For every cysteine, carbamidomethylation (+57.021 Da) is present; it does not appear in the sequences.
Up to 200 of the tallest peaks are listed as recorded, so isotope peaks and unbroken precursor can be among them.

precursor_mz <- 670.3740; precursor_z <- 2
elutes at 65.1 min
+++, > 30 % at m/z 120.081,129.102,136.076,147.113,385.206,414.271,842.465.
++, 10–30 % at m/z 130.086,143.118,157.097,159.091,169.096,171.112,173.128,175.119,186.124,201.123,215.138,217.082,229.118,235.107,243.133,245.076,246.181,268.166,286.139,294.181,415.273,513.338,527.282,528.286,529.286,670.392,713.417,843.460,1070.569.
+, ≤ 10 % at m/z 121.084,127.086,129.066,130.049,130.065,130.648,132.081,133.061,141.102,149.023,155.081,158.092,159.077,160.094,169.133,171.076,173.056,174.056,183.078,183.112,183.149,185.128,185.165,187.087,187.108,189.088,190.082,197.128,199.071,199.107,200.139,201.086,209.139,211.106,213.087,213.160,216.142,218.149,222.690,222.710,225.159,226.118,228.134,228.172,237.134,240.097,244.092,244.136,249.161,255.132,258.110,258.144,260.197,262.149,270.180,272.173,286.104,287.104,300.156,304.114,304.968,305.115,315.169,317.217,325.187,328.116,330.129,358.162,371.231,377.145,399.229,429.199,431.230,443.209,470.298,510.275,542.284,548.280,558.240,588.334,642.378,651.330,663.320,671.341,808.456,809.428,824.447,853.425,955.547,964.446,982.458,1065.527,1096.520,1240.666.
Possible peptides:
1. VGLDIEAEVPAVK (confidence 99%)
PTMs: none
Formula: C60H102N14O20
Precursor error: -4.5 ppm
Neutral mass: 1338.733 Da
Order not shown by the fragments: none
Peak identities:
* 147.11 = y1
* 246.18 = y2
* 317.22 = y3
* 414.27 = y4
* 513.34 = y5
* 642.38 = y6
* 713.42 = y7
* 842.47 = y8
* 955.55 = y9
* 1070.57 = y10
* 1240.67 = y12
* 157.10 = b2
* 270.18 = b3
* 385.21 = b4
* 130.09 = y1-17
* 228.17 = y2-18
* 824.45 = y8-18
* 129.10 = a2
* 268.17 = int VPA
* 286.14 = int GLD
* 300.16 = int AEV
* 330.13 = int EAE
* 358.16 = int DIE
* 429.20 = int DIEA
* 443.21 = int IEAE
* 415.27 = y4 iso1

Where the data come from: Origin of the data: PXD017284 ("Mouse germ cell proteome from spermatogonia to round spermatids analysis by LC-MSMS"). The sample was taken from Mus musculus. Conditions of this sample: material: male germ cells; time: round spermatids; fraction: fraction 1. Enzymatic digestion was performed using trypsin. Fragment spectra were generated by HCD and measured on Q Exactive HF.